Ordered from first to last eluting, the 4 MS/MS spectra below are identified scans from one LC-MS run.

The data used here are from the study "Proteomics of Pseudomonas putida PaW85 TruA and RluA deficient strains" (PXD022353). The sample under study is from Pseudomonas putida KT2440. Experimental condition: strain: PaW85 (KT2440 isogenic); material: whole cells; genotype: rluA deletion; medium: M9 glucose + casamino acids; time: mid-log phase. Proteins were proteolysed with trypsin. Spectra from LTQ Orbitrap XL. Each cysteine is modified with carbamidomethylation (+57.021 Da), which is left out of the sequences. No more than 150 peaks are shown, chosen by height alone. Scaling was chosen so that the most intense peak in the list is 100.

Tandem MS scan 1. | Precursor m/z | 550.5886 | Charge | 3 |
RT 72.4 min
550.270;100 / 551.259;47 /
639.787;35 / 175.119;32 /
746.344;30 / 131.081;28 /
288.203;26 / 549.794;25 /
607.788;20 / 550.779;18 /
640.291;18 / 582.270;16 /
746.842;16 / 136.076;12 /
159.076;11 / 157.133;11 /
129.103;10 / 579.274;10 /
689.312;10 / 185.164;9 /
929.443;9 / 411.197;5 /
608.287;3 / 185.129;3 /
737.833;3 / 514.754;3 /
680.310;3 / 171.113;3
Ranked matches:
- SANVDLNDRPDYDR [90%]
Elemental formula: C67H104N22O27
Precursor error: -0.1 ppm
Precursor neutral mass: 1648.744 Da
Residues whose order the peaks leave open: S1-A2, L6-D8, R9-D13
Fragment matches: 175.119 [y1], 411.197 [y6^2], 582.270 [y9^2], 639.787 [y10^2], 689.312 [y11^2], 746.344 [y12^2], 159.076 [b2], 680.310 [y11-H2O^2], 737.833 [y12-NH3^2], 131.081 [a2], 136.076 [immonium Y], 640.291 [y10^2 13C], 746.842 [y12^2 13C]

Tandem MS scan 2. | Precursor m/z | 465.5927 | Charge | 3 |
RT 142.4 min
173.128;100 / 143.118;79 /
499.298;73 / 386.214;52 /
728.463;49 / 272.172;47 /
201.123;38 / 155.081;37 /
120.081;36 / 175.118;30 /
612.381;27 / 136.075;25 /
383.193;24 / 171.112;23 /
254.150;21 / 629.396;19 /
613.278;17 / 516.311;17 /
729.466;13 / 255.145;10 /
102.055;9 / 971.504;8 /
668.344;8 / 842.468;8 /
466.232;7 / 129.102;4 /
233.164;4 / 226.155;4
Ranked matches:
- AVPGVETELLNPR [99%]
Elemental formula: C61H103N17O20
Precursor error: -0.2 ppm
Precursor neutral mass: 1393.756 Da
Residues whose order the peaks leave open: A1-V2, P3-V5, T7-E8
Fragment matches: 175.118 [y1], 272.172 [y2], 386.214 [y3], 499.298 [y4], 612.381 [y5], 842.468 [y7], 971.504 [y8], 171.112 [b2], 255.145 [y2-NH3], 143.118 [a2], 155.081 [PG internal], 254.150 [VPG internal], 383.193 [PGVE internal], 613.278 [PGVETE internal], 102.055 [immonium E]

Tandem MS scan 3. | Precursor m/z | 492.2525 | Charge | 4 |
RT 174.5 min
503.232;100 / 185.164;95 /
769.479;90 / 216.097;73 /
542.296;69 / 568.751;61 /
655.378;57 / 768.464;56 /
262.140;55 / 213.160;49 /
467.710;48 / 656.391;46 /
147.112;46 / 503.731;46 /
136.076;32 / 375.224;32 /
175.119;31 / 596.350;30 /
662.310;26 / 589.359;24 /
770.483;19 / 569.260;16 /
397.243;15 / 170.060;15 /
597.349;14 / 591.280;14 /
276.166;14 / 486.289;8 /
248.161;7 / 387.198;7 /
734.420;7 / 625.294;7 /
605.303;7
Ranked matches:
- ATDHIAGMHAMIQTLIDK [90%]
Elemental formula: C84H140N24O26S2
Precursor error: -0.2 ppm
Precursor neutral mass: 1964.981 Da
Residues whose order the peaks leave open: A1-H9, T14-L15
Fragment matches: 147.112 [y1], 262.140 [y2], 375.224 [y3], 589.359 [y5], 467.710 [b9^2], 503.232 [b10^2], 568.751 [b11^2], 625.294 [b12^2], 591.280 [b6-H2O], 503.731 [b10^2 13C]

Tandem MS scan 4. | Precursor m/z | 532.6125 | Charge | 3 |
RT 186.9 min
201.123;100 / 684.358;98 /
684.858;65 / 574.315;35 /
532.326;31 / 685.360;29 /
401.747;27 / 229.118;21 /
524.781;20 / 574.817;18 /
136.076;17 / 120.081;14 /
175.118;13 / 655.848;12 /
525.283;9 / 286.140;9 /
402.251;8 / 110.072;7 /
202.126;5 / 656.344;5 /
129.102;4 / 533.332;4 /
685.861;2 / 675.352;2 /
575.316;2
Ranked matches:
- DLGYVMDAVSTIRR [90%]
Elemental formula: C68H114N20O22S
Precursor error: +1.2 ppm
Precursor neutral mass: 1594.816 Da
Residues whose order the peaks leave open: D1-L2, M6-D7, A8-R13
Fragment matches: 175.118 [y1], 401.747 [y7^2], 524.781 [y9^2], 574.315 [y10^2], 655.848 [y11^2], 684.358 [y12^2], 229.118 [b2], 286.140 [b3], 675.352 [y12-H2O^2], 201.123 [a2], 136.076 [immonium Y], 202.126 [a2 13C], 402.251 [y7^2 13C], 525.283 [y9^2 13C], 574.817 [y10^2 13C], 575.316 [y10^2 13C2], 656.344 [y11^2 13C], 684.858 [y12^2 13C], 685.360 [y12^2 13C2], 685.861 [y12^2 13C3]